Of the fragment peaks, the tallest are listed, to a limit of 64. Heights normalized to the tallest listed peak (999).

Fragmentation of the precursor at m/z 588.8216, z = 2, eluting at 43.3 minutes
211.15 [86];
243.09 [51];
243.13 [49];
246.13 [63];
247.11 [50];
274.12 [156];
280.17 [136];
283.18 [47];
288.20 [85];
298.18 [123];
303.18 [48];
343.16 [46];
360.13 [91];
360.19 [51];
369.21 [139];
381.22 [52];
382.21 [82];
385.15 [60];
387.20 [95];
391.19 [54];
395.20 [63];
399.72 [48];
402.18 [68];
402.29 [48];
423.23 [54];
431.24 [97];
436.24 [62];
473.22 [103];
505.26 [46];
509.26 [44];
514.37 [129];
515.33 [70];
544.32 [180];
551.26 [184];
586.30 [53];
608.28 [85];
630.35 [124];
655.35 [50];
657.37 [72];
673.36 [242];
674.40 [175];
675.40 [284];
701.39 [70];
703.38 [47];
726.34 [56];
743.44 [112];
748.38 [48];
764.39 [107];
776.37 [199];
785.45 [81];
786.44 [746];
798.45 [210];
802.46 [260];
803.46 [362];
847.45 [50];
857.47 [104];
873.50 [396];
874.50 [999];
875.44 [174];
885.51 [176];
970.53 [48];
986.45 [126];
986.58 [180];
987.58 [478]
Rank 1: GSFVLELQQR (very high, 99%)
Chemical formula: C52H85N15O16
Error: -1.0 ppm
Share of listed intensity explained: 20%
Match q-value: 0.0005
Observed mass: 1175.629 Da
Residues whose order the peaks leave open: G1-F3, Q9-R10
Fragment assignments:
211.15 [86] [unknown];
243.09 [51] [unknown];
243.13 [49] [unknown];
246.13 [63] [unknown];
247.11 [50] [unknown];
274.12 [156] [b3-H2O];
280.17 [136] [unknown];
283.18 [47] [unknown];
288.20 [85] [unknown];
298.18 [123] [unknown];
303.18 [48] [y2];
343.16 [46] [unknown];
360.13 [91] [unknown];
360.19 [51] [unknown];
369.21 [139] [unknown];
381.22 [52] [unknown];
382.21 [82] [unknown];
385.15 [60] [unknown];
387.20 [95] [unknown];
391.19 [54] [b4];
395.20 [63] [unknown];
399.72 [48] [unknown];
402.18 [68] [unknown];
402.29 [48] [unknown];
423.23 [54] [unknown];
431.24 [97] [y3];
436.24 [62] [unknown];
473.22 [103] [unknown];
505.26 [46] [unknown];
509.26 [44] [unknown];
514.37 [129] [unknown];
515.33 [70] [unknown];
544.32 [180] [y4];
551.26 [184] [unknown];
586.30 [53] [unknown];
608.28 [85] [unknown];
630.35 [124] [unknown];
655.35 [50] [y5-H2O];
657.37 [72] [unknown];
673.36 [242] [y5];
674.40 [175] [unknown];
675.40 [284] [unknown];
701.39 [70] [unknown];
703.38 [47] [unknown];
726.34 [56] [unknown];
743.44 [112] [unknown];
748.38 [48] [unknown];
764.39 [107] [unknown];
776.37 [199] [unknown];
785.45 [81] [unknown];
786.44 [746] [y6];
798.45 [210] [unknown];
802.46 [260] [unknown];
803.46 [362] [unknown];
847.45 [50] [unknown];
857.47 [104] [unknown];
873.50 [396] [unknown];
874.50 [999] [unknown];
875.44 [174] [unknown];
885.51 [176] [y7];
970.53 [48] [unknown];
986.45 [126] [unknown];
986.58 [180] [unknown];
987.58 [478] [unknown]

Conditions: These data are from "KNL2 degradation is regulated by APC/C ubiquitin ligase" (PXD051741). The origin of the sample is Arabidopsis thaliana. Conditions of this sample: extract: IgG bead affinity purification, in-gel tryptic digest. The proteins underwent trypsin digestion. The instrument in this experiment was maXis.